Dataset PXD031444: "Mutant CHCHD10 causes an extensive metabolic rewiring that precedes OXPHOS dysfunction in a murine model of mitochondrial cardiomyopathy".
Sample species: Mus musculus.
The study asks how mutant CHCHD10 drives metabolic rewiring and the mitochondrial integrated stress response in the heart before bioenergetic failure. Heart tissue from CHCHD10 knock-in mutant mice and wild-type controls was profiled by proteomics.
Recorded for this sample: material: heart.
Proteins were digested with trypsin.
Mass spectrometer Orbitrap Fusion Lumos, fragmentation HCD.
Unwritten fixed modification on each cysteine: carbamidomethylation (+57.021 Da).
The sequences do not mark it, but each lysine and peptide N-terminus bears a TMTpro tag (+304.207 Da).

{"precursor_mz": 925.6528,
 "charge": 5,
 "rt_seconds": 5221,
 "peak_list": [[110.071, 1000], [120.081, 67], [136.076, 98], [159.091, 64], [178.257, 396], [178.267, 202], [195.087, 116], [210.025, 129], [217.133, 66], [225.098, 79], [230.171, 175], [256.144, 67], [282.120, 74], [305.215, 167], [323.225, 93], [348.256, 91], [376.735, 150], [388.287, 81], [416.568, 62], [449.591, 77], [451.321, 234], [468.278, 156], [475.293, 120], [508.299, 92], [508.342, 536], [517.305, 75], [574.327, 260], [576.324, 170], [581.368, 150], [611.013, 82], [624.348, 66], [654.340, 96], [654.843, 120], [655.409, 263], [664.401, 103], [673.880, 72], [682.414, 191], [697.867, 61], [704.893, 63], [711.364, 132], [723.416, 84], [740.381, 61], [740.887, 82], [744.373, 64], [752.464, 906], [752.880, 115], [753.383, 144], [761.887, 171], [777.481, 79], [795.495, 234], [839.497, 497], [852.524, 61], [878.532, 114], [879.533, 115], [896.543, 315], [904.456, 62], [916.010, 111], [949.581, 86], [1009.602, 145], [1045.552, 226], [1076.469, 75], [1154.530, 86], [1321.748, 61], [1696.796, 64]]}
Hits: {"YLTLTHNCNTPWADNWLVDRGDDEAESHGLSPFGK": 0.90}
Intensity explained: 69%; Protein match: Dipeptidase 1 (Dpep1, P31428); Organism: Mus musculus
Explained peaks:
110.071  imm H
752.464  y(4)
508.342  y(2)
839.497  y(5)
896.543  b(5)
655.409  y(3)
574.327  b(7)++
795.495  b(4)
451.321  y(1)
682.414  b(3)
761.887  b(10)++
305.215  tag ion
468.278  b(1)
581.368  b(2)
376.735  y(4)++
1009.602  y(7)
753.383  b(10)-H2O++ iso1
711.364  b(9)++
654.843  b(8)++ iso1
195.087  int HG
879.533  b(5)-H2O iso1
752.880  b(10)-H2O++
878.532  b(5)-H2O
664.401  b(3)-H2O
136.076  imm Y
654.340  b(8)++
508.299  b(6)-H2O++
777.481  b(4)-H2O
225.098  int SH
517.305  b(6)++
282.120  int SHG
120.081  imm F
159.091  imm W